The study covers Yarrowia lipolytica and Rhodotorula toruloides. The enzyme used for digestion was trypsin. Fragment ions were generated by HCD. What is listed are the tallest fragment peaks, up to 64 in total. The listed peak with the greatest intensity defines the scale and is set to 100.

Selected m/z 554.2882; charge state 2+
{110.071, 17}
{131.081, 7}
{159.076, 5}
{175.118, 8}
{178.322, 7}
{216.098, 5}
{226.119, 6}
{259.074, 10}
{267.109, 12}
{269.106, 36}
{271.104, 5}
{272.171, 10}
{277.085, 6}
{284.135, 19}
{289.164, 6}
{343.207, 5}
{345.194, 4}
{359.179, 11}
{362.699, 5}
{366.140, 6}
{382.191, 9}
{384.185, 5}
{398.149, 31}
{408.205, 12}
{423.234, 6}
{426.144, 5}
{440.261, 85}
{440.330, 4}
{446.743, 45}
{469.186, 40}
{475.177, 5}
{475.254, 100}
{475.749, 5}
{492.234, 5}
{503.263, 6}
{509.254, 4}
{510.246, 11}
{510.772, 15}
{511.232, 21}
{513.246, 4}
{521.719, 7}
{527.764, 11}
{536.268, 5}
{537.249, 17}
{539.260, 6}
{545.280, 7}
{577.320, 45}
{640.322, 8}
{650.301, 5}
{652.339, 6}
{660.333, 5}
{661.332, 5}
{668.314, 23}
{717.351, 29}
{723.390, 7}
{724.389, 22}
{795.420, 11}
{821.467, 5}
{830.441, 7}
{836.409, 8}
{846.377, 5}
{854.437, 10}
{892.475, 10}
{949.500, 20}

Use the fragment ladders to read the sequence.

The precursor has m/z 554.2882 and charge 2+, which gives a neutral mass of 1106.562 Da.

y ions read from the C-terminal end; the starting point is water plus a proton (19.018):
y1 175.118: +156.100 = R
y2 272.171: +97.053 = P
y3 343.207: +71.036 = A
y4 440.261: +97.054 = P
y5 577.320: +137.059 = H
y6 724.389: +147.069 = F
y7 795.420: +71.031 = A
y8 892.475: +97.055 = P
y9 949.500: +57.025 = G
Step from the last y ion to MH+: 158.07 = possibly A + S, or G + T

b ions in order from the N-terminus, measured from a proton (1.007):
b2 159.076: +158.069 = possibly A + S, or G + T
b3 216.098: +57.022 = G
b5 384.185: +168.087 = possibly A + P
b7 668.314: +284.129 = possibly F + H
b9 836.409: +168.095 = possibly A + P
Mass difference, last b ion to MH+ minus H2O: 253.15 = possibly P + R

Reading, N- to C-terminus: [158.069 Da]GPAFHPAPR (unresolved stretches are given as masses).

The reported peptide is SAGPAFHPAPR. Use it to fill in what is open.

158.069 Da is SA, whose residues add up to 158.069.
Whole peptide: calculated 1106.562 Da, measured 1106.562.

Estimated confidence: very high, 99%
Ion assignments: 475.254 y9 2+; 440.261 y4; 577.320 y5; 446.743 y8 2+; 668.314 b7; 724.389 y6; 949.500 y9; 110.071 immonium H; 510.772 y10 2+; 795.420 y7; 892.475 y8; 272.171 y2; 836.409 b9; 640.322 a7; 175.118 y1; 131.081 a2; 545.280 precursor-H2O 2+; 289.164 y5 2+; 226.119 internal-AGP; 423.234 y4-NH3; 216.098 b3; 650.301 b7-H2O; 159.076 b2; 362.699 y6 2+; 343.207 y3; 384.185 b5; 513.246 b6-H2O